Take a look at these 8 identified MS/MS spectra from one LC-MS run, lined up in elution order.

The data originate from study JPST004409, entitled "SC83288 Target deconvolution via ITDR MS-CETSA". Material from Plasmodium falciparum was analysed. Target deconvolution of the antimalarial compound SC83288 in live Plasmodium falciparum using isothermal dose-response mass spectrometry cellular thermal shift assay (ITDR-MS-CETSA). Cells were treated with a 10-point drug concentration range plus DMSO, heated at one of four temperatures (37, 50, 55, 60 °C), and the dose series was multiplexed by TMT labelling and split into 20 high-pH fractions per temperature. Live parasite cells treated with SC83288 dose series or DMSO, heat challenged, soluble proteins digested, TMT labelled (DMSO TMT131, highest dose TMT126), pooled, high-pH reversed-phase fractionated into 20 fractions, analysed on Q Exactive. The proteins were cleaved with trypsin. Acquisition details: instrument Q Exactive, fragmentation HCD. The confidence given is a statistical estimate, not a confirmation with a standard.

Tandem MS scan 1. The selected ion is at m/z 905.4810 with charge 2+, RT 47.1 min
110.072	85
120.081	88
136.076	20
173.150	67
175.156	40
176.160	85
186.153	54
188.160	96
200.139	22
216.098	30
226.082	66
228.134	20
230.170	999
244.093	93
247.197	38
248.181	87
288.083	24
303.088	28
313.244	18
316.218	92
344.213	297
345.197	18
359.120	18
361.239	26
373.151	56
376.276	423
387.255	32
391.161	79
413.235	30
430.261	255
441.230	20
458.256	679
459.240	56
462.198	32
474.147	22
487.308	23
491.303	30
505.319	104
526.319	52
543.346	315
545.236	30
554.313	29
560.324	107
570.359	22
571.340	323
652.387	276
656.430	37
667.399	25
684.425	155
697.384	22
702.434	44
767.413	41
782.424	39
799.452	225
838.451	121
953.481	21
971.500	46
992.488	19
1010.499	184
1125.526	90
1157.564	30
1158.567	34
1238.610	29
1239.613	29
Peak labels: y1 +K[TMT6plex] = 376.276, y2 +E = 505.319, y3 +F = 652.387, y4 +D = 767.413, y5 +A = 838.451, y6 +D = 953.481, y7 +G = 1010.499, y8 +N[Deamidated] = 1125.526, y9 +L = 1238.610, b1 +[TMT6plex]-N = 344.213, b2 +N = 458.256, b3 +I = 571.340, b4 +L = 684.425, b5 +N[Deamidated] = 799.452, b7 +GD = 971.500, b9 +AD = 1157.564, y2-H2O = 487.308, y7-H2O = 992.488, b2-NH3 = 441.230, b3-NH3 = 554.313, b4-NH3 = 667.399, b5-NH3 = 782.424, a1 = 316.218, a2 = 430.261, a3 = 543.346, a4 = 656.430, int. NI-CO = 200.139, int. NI = 228.134, int. GDA = 244.093, int. N[Deamidated]GD = 288.083, int. N[Deamidated]GDA = 359.120, imm(F) = 120.081, whole tag = 230.170, b9 isotope = 1158.567, y9 isotope = 1239.613
Peptide: [TMT6plex]-NNILN[Deamidated]GDADFEK[TMT6plex] selected as M+1 (confidence 0.90)

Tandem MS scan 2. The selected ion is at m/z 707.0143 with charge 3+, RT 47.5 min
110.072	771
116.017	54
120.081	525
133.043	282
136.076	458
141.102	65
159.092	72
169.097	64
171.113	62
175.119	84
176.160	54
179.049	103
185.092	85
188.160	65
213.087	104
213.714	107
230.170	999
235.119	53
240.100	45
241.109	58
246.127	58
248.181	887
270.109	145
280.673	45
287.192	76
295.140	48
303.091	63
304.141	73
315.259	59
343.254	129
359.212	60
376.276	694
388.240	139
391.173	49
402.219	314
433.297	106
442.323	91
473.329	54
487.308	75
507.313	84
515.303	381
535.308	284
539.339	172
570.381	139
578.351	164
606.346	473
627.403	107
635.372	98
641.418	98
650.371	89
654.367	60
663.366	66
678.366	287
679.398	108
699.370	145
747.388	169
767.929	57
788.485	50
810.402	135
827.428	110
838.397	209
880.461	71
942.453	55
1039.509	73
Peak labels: y1 +K[TMT6plex] = 376.276, y2 +Y = 539.339, y3 +C[Carbamidomethyl] = 699.370, y5 +GA = 827.428, y6 +N[Deamidated] = 942.453, y7 +P = 1039.509, b1 +[TMT6plex]-G = 287.192, b2 +D = 402.219, b3 +I = 515.303, b4 +Y = 678.366, b5 +C[Carbamidomethyl] = 838.397, y5-NH3 = 810.402, a3 = 487.308, a4 = 650.371, int. PN[Deamidated]G = 270.109, imm(C(cam)) = 133.043, imm(Y) = 136.076, whole tag = 230.170
Peptide: [TMT6plex]-GDIYC[Carbamidomethyl]IEPN[Deamidated]GAC[Carbamidomethyl]YK[TMT6plex] (confidence 0.90)

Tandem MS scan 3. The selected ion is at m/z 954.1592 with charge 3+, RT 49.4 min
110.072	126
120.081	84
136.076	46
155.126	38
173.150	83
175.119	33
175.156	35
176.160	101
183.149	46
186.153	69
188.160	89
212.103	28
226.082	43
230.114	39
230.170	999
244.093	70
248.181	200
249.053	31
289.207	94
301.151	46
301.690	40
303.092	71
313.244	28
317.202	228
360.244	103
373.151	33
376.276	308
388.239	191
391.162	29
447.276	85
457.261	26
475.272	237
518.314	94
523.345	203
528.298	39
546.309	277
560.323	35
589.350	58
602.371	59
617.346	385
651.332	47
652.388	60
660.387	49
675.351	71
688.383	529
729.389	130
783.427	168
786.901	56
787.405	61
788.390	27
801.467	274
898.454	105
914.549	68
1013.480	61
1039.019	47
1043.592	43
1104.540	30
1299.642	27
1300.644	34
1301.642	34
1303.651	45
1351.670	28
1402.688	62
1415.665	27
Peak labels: y1 +K[TMT6plex] = 376.276, y2 +F = 523.345, y3 +E = 652.388, y4 +M = 783.427, y5 +D = 898.454, y6 +D = 1013.480, y8++ +SK[TMT6plex] = 729.389, y9++ +D = 786.901, b1 +[TMT6plex]-S = 317.202, b2 +A = 388.239, b3 +S = 475.272, b4 +A = 546.309, b5 +A = 617.346, b6 +A = 688.383, b7 +I = 801.467, b8 +L = 914.549, b9 +E = 1043.592, b12 +EDD = 1402.688, b16++ = 1039.019, b17++ +M = 1104.540, b3-H2O = 457.261, b4-H2O = 528.298, a1 = 289.207, a2 = 360.244, a3 = 447.276, a4 = 518.314, a5 = 589.350, a6 = 660.387, int. ASA-H2O = 212.103, int. ASA = 230.114, int. ASAA = 301.151, int. DSK[TMT6plex] = 560.323, int. DDSK[TMT6plex] = 675.351, imm(F) = 120.081, whole tag = 230.170, y9++ isotope = 787.405
Peptide: [TMT6plex]-SASAAAILEEDDSK[TMT6plex]DDMEFK[TMT6plex] selected as M+1 (confidence 0.99)

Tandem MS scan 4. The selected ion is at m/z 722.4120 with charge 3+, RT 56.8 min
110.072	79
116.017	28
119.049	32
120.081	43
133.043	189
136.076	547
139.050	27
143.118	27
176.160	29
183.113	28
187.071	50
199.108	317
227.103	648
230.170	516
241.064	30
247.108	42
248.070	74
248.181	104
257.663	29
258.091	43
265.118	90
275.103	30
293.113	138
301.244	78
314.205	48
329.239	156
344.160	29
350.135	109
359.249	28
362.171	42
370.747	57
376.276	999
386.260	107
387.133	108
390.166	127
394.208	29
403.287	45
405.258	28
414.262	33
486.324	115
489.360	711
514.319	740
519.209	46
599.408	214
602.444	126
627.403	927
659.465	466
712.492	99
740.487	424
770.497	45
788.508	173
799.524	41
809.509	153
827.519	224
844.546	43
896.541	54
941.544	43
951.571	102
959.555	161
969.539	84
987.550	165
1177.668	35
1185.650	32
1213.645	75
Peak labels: y1 +K[TMT6plex] = 376.276, y2 +I = 489.360, y3 +L = 602.444, y4 +G = 659.465, y5 +E = 788.508, y6 +Y = 951.571, y8 +PE = 1177.668, b1 +[TMT6plex]-V = 329.239, b2 +G = 386.260, b3 +Q = 514.319, b4 +L = 627.403, b5 +I = 740.487, b6 +S = 827.519, b7 +C[Carbamidomethyl] = 987.550, b9 +PE = 1213.645, y1-NH3 = 359.249, y5-H2O = 770.497, b6-H2O = 809.509, b7-H2O = 969.539, a1 = 301.244, a3 = 486.324, a4 = 599.408, a5 = 712.492, a6 = 799.524, a7 = 959.555, a9 = 1185.650, int. EG = 187.071, int. PE-CO = 199.108, int. PE = 227.103, int. SC[Carbamidomethyl] = 248.070, int. C[Carbamidomethyl]P = 258.091, int. EY-CO = 265.118, int. EY-H2O = 275.103, int. EY = 293.113, int. LIS = 314.205, int. YEG = 350.135, int. C[Carbamidomethyl]PE = 387.133, int. PEY = 390.166, int. PEYE = 519.209, imm(C(cam)) = 133.043, imm(Y) = 136.076, whole tag = 230.170
Peptide: [TMT6plex]-VGQLISC[Carbamidomethyl]PEYEGLIK[TMT6plex] selected as M+1 (confidence 0.99)

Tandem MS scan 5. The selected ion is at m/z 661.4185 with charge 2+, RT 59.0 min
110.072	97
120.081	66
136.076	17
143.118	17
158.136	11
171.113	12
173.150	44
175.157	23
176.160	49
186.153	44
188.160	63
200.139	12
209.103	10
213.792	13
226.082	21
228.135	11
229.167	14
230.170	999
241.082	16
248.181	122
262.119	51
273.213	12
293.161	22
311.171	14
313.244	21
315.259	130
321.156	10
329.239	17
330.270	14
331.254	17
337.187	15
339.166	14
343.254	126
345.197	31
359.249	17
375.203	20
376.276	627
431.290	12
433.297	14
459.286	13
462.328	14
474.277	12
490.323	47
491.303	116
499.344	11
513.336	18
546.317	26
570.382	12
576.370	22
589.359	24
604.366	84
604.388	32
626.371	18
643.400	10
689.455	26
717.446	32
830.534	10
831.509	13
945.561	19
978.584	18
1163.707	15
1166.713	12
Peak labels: y1 +K[TMT6plex] = 376.276, y2 +D = 491.303, y3 +L = 604.388, y5 +NL = 831.509, y6 +F = 978.584, b1 +[TMT6plex]-I = 343.254, b2 +F = 490.323, b3 +N = 604.366, b4 +L = 717.446, b5 +L = 830.534, b6 +D = 945.561, y1-NH3 = 359.249, y2-NH3 = 474.277, a1 = 315.259, a2 = 462.328, a3 = 576.370, a4 = 689.455, int. NL-CO = 200.139, int. NL = 228.135, int. FN = 262.119, int. FNL = 375.203, imm(F) = 120.081, whole tag = 230.170
Peptide: [TMT6plex]-IFNLLDK[TMT6plex] selected as M+1 (confidence 0.99)

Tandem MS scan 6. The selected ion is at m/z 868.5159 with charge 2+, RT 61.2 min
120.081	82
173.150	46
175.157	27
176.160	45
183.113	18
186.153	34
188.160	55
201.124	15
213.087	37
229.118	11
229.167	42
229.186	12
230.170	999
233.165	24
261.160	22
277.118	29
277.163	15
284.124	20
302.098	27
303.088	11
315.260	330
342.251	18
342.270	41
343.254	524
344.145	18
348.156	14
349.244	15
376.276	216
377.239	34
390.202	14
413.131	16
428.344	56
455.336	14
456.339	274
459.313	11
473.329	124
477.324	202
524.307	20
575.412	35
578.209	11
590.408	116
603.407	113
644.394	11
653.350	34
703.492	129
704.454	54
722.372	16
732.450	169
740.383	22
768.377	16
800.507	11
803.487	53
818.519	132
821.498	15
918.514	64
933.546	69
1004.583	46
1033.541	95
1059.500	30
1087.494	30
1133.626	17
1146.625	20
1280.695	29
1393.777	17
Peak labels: y1 +K[TMT6plex] = 376.276, y2 +T = 477.324, y3 +L = 590.408, y4 +I = 703.492, y5 +D = 818.519, y6 +N[Deamidated] = 933.546, y7 +A = 1004.583, y8 +E = 1133.626, y9 +F = 1280.695, y10 +I = 1393.777, b1 +[TMT6plex]-I = 343.254, b2 +I = 456.339, b3 +F = 603.407, b4 +E = 732.450, b5 +A = 803.487, b6 +N[Deamidated] = 918.514, b7 +D = 1033.541, b8 +I = 1146.625, y2-H2O = 459.313, y5-H2O = 800.507, a1 = 315.260, a2 = 428.344, a3 = 575.412, a4 = 704.454, int. DI-CO = 201.124, int. DI = 229.118, int. IF-CO = 233.165, int. IF = 261.160, int. FE = 277.118, int. AN[Deamidated]D = 302.098, int. N[Deamidated]DI = 344.145, int. FEA = 348.156, int. IFE = 390.202, imm(F) = 120.081, whole tag = 230.170
Peptide: [TMT6plex]-IIFEAN[Deamidated]DILTK[TMT6plex] (confidence 0.99)

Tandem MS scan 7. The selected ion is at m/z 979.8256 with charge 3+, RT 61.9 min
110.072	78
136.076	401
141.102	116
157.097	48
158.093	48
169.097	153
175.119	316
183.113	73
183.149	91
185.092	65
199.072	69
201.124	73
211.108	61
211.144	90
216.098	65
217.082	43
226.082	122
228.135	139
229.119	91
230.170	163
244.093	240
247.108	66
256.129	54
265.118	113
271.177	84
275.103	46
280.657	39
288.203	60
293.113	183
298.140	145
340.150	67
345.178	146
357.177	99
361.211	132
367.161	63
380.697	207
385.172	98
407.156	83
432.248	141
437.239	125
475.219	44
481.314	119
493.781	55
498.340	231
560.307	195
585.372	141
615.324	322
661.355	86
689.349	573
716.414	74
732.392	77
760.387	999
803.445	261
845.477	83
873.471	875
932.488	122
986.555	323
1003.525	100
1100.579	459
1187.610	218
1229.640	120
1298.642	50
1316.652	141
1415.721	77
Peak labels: y1 +R = 175.119, y2 +L = 288.203, y4 +PI = 498.340, y5 +S = 585.372, y6 +M = 716.414, y7 +S = 803.445, y8 +E = 932.488, y9 +A = 1003.525, y11 +SP = 1187.610, y12 +E = 1316.652, y13 +V = 1415.721, b1 +[TMT6plex]-M = 361.211, b2 +A = 432.248, b3 +Q = 560.307, b4 +E = 689.349, b5 +A = 760.387, b6 +L = 873.471, b7 +L = 986.555, b9 +NE = 1229.640, y1-NH3 = 158.093, y2-NH3 = 271.177, y4-NH3 = 481.314, y12-H2O = 1298.642, a4 = 661.355, a5 = 732.392, a6 = 845.477, int. PA-CO = 141.102, int. SP-CO = 157.097, int. PA = 169.097, int. PI-CO = 183.149, int. SP = 185.092, int. ES-H2O = 199.072, int. EV-CO = 201.124, int. EV-H2O = 211.108, int. PI = 211.144, int. NE-CO = 216.098, int. ES = 217.082, int. NE-H2O = 226.082, int. LN = 228.135, int. EV = 229.119, int. NE = 244.093, int. SPA = 256.129, int. EY-CO = 265.118, int. EY-H2O = 275.103, int. EY = 293.113, int. PAE = 298.140, int. LNE = 357.177, int. ESPA = 385.172, int. NEY = 407.156, imm(Y) = 136.076, whole tag = 230.170
Peptide: [TMT6plex]-MAQEALLNEYEVESPAESMSPILR selected as M+1 (confidence 0.99)

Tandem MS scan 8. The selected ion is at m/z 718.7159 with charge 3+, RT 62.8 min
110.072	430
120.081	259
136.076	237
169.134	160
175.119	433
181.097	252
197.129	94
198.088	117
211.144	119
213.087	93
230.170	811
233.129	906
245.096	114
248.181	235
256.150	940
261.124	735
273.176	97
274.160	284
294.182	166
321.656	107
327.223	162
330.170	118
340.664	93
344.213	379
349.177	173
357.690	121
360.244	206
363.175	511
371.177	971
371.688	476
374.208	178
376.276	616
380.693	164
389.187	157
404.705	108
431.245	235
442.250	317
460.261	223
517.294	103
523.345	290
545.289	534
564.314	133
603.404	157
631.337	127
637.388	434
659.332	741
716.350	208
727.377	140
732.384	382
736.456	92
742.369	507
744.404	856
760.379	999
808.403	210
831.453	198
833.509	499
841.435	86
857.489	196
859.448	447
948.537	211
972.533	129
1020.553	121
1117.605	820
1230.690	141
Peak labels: y1 +R = 175.119, y4 +LFE = 564.314, y6 +PM[Oxidation] = 808.403, y6++ = 404.705, b1 +[TMT6plex]-N = 344.213, b2 +S = 431.245, b3 +N = 545.289, b4 +N = 659.332, b5 +T = 760.379, b6 +V = 859.448, b7 +L = 972.533, y6-CH4SO = 744.404, y7-CH4SO = 857.489, y8-CH4SO = 1020.553, y9-CH4SO = 1117.605, y10-CH4SO = 1230.690, b5-H2O = 742.369, b6-H2O = 841.435, a3 = 517.294, a4 = 631.337, a5 = 732.384, a6 = 831.453, int. LPY = 374.208, imm(F) = 120.081, imm(Y) = 136.076, whole tag = 230.170
Peptide: [TMT6plex]-NSNNTVLPYLPM[Oxidation]LFER selected as M+1 (confidence 0.99)